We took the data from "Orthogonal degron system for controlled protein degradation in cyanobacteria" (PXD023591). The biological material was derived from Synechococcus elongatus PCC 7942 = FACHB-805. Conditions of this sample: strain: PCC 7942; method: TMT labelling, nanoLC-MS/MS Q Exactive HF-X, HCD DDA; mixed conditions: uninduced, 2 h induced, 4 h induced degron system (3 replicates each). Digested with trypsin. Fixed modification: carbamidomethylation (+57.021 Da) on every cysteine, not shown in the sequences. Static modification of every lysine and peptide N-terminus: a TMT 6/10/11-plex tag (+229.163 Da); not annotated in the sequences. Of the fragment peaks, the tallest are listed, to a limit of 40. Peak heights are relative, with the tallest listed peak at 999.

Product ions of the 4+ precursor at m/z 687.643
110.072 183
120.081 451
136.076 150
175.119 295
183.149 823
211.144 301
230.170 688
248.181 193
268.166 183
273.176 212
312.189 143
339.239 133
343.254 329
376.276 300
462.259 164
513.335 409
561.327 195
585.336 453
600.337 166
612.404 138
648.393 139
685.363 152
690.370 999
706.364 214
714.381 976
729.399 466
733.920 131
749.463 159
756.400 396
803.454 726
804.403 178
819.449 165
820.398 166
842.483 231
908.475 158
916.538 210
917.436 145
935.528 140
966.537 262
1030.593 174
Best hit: LPCNPIFPIGVVYLADHVHK (0.90)
Modified residues: only the fixed ones
Matched intensity: 38%
Backbone bonds with an ion: 9 of 19
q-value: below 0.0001
Precursor neutral mass: 2746.543 Da
Assignments:
110.072 183 imm H
120.081 451 imm F
136.076 150 imm Y
175.119 295 ?
183.149 823 ?
211.144 301 ?
230.170 688 intact tag
248.181 193 ?
268.166 183 int. PIG
273.176 212 ?
312.189 143 ?
339.239 133 ?
343.254 329 b(1)
376.276 300 y(1)
462.259 164 ?
513.335 409 y(2)
561.327 195 ?
585.336 453 ?
600.337 166 b(3)
612.404 138 y(3)
648.393 139 ?
685.363 152 ?
690.370 999 ?
706.364 214 ?
714.381 976 b(4)
729.399 466 ?
733.920 131 y(11)²⁺
749.463 159 y(4)
756.400 396 ?
803.454 726 ?
804.403 178 ?
819.449 165 ?
820.398 166 ?
842.483 231 ?
908.475 158 ?
916.538 210 ?
917.436 145 ?
935.528 140 y(6)
966.537 262 ?
1030.593 174 y(7)-H2O
Likely interfering peptide: MTVELINPIAIEQGM[Oxidation]R, 3+, precursor 687.38. Ions: y(1) 175.119, b(2) 462.259, b(3) 561.327, b(4) 690.370, b(5) 803.454, y(7) 820.398, b(6) 916.538